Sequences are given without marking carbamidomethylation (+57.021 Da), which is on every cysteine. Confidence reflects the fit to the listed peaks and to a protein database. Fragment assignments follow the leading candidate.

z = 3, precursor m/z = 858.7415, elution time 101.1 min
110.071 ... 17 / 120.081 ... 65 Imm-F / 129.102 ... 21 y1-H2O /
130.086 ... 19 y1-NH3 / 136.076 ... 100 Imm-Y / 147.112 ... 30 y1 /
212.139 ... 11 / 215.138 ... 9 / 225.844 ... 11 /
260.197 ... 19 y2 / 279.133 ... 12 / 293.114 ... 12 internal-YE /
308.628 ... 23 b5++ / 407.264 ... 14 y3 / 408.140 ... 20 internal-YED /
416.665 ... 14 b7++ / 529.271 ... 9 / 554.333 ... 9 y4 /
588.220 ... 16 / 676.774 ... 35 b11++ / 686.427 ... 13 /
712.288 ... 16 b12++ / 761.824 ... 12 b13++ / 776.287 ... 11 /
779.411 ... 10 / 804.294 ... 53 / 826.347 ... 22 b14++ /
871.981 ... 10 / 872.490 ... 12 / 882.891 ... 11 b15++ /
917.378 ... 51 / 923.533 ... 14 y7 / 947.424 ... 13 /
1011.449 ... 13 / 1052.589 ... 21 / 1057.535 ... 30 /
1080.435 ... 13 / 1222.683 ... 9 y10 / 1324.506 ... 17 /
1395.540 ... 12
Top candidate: M(ox)NRTD(-h2o)SEIYEDAVELQQFFIK
Confidence in the match: 35%
Also possible: M(ox)NRT(-h2o)DSEIYEDAVELQQFFIK (30%); M(ox)NRTDS(-h2o)EIYEDAVELQQFFIK (10%); M(ox)NRTDSE(-h2o)IYEDAVELQQFFIK (5%)
Localization is not certain.
Protein: Protein polybromo-1 (PBRM1, Q86U86)
Protein positions: 854-874

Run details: The specimen is from Homo sapiens. enzyme=trypsin. How were the spectra acquired? On Q Exactive, using HCD.